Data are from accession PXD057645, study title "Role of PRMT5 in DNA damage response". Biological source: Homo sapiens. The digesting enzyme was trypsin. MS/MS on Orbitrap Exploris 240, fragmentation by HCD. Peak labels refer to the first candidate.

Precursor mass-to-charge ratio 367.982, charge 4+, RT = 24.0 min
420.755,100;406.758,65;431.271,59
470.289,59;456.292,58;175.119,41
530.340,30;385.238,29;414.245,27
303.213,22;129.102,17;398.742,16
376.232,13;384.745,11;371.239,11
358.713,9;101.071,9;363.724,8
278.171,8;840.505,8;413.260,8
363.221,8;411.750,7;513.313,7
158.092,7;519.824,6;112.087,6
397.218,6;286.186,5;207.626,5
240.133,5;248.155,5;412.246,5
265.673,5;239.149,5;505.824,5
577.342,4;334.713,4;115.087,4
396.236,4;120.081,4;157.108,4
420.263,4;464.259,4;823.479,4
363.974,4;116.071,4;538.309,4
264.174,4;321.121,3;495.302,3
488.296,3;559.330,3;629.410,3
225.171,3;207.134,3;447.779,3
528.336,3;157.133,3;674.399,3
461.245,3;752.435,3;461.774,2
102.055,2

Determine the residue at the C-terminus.
R, that is, arginine.

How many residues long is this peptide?
Residues: 12.

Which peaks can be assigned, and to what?
175.119 (y1), 303.213 (y2), 431.271 (y3), 530.340 (y4), 265.673 (y4²⁺), 629.410 (y5), 278.171 (b4²⁺), 334.713 (b5²⁺), 385.238 (b6²⁺), 840.505 (b7), 420.755 (b7²⁺), 470.289 (b8²⁺), 519.824 (b9²⁺), 157.108 (y1-H2O), 158.092 (y1-NH3), 286.186 (y2-NH3), 413.260 (y3-H2O), 414.245 (y3-NH3), 207.626 (y3-NH3²⁺), 513.313 (y4-NH3), 538.309 (b4-NH3), 752.435 (b6-NH3), 376.232 (b6-H2O²⁺), 823.479 (b7-NH3), 411.750 (b7-H2O²⁺), 412.246 (b7-NH3²⁺), 461.774 (b8-NH3²⁺), 363.724 (p-NH3⁴⁺), 101.071 (Imm-Q), 102.055 (Imm-E), 112.087 (Imm-R-NH3), 363.974 (p-NH3⁴⁺ M+1)

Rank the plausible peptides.
1. RIRELTAVVQKR - confident, 99%

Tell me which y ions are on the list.
y1, y2, y3, y4 and y5.

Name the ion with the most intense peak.
For m/z 420.755, the assignment is b7²⁺: the first 7 residues (RIRELTA), charge 2+.

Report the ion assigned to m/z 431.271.
At m/z 431.271 the ion is y3, which denotes the last 3 residues (QKR), charge 1+.